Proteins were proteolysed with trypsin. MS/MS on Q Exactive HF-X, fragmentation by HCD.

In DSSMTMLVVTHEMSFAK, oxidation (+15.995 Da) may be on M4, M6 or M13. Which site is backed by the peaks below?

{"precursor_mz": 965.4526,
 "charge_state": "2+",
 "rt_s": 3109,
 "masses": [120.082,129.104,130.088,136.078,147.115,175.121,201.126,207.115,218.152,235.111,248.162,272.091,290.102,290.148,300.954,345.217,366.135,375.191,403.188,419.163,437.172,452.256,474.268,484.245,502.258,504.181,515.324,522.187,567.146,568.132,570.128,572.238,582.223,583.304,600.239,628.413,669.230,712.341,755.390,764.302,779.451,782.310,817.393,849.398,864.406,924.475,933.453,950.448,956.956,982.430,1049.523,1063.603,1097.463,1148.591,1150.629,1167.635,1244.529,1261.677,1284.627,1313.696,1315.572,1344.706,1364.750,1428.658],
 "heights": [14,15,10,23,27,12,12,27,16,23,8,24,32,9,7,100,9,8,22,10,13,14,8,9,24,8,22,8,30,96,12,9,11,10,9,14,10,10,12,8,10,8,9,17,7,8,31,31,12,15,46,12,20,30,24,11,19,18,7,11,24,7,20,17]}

Ion evidence (b(5) at 522.187 and y(13)^2 at 755.390) fits M6, not M4. Evidence: y(8) at 950.448, y(9) at 1049.523 and y(10) at 1148.591. Fits M6. Does not fit M13. The modification is on M6: DSSMTM[Oxidation]LVVTHEMSFAK.

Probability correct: 0.99
Peaks accounted for:
147.115 → y(1)
218.152 → y(2)
452.256 → y(4)
712.341 → y(6)
849.398 → y(7)
950.448 → y(8)
1049.523 → y(9)
1148.591 → y(10)
1261.677 → y(11)
755.390 → y(13)^2
290.102 → b(3)
522.187 → b(5)
669.230 → b(6)
782.310 → b(7)
129.104 → y(1)-H2O
130.088 → y(1)-NH3
201.126 → y(2)-NH3
1344.706 → y(12)-CH4SO
272.091 → b(3)-H2O
504.181 → b(5)-H2O
764.302 → b(7)-H2O
933.453 → prec-CH4SO^2
120.082 → imm. F